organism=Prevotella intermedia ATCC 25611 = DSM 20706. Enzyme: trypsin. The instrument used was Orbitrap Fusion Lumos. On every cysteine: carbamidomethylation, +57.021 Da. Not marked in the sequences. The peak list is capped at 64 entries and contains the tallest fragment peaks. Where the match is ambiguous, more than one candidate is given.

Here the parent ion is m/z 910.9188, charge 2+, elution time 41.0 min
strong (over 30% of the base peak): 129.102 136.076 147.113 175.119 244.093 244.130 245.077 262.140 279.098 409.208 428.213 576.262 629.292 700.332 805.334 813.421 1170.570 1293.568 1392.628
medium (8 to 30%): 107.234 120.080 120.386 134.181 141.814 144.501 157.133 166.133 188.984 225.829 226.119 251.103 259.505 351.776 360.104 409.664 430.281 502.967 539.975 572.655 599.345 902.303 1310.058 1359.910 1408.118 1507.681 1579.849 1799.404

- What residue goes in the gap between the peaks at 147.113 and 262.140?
  The gap is 115.027, which matches aspartate (D), residue mass 115.027.

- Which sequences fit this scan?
  1. YDEDKDELIAGYFDK [high]

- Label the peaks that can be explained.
  129.102 [y1-H2O], 700.332 [y6], 136.076 [imm. Y], 262.140 [y2], 409.208 [y3], 244.130 [y2-H2O], 629.292 [y5], 1170.570 [y10], 147.113 [y1], 279.098 [b2], 813.421 [y7], 120.080 [imm. F], 251.103 [a2], 360.104 [internal DED]

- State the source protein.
  Alpha-2-macroglobulin (CLI71_08720, A0A2A6EEH8), residues 116 to 130 (not unique: other genes encoding it, 8).

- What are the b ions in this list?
  b2.

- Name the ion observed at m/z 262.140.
  For m/z 262.140, the assignment is y2: the last 2 residues (DK), charge 1+.

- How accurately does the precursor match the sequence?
  The error is +4.3 ppm, given a calculated m/z of 910.9149.